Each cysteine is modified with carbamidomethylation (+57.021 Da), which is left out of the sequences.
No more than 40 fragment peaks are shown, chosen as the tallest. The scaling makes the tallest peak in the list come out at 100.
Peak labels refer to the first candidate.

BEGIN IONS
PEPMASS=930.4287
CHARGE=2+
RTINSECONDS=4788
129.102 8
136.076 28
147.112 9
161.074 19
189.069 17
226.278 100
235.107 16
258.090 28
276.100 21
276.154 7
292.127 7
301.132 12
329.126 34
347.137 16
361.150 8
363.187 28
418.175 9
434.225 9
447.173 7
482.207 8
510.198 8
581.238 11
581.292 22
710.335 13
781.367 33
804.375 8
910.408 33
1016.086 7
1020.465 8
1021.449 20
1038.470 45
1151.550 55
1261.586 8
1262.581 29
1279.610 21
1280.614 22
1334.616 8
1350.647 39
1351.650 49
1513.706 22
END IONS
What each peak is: y(1) (147.112), y(2) (276.154), y(3) (363.187), y(4) (434.225), y(5) (581.292), y(6) (710.335), y(7) (781.367), y(8) (910.408), y(9) (1038.470), y(10) (1151.550), y(11) (1279.610), y(12) (1350.647), y(13) (1513.706), b(2) (189.069), b(3) (276.100), b(4) (347.137), b(5) (510.198), b(6) (581.238), y(1)-H2O (129.102), y(9)-H2O (1020.465), y(9)-NH3 (1021.449), y(11)-H2O (1261.586), y(11)-NH3 (1262.581), b(3)-H2O (258.090), b(4)-H2O (329.126), b(8)-H2O (804.375), a(2) (161.074), a(5) (482.207), internal AY (235.107), imm(Y) (136.076), y(11) isotope (1280.614), y(12) isotope (1351.650)
Ranking:
1. GMSAYAQLQEAEFASEK	99%
Modifications: none | Elemental formula: C80H122N20O29S | Monoisotopic mass: 1858.8407 Da | Precursor error: +1.1 ppm | Bonds covered: 15 of 16 | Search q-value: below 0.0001 | Order taken from the database: G1-M2

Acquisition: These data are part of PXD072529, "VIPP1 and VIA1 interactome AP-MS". Species listed for the study: Synechocystis sp. PCC 6803 and Chlamydomonas reinhardtii. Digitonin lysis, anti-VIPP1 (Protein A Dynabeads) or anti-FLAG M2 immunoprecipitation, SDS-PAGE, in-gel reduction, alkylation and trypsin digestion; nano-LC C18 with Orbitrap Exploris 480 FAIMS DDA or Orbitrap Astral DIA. Recorded for this sample: extract: co-immunoprecipitation eluate, in-gel trypsin digest. The proteins were cleaved with trypsin. The method of fragmentation was HCD.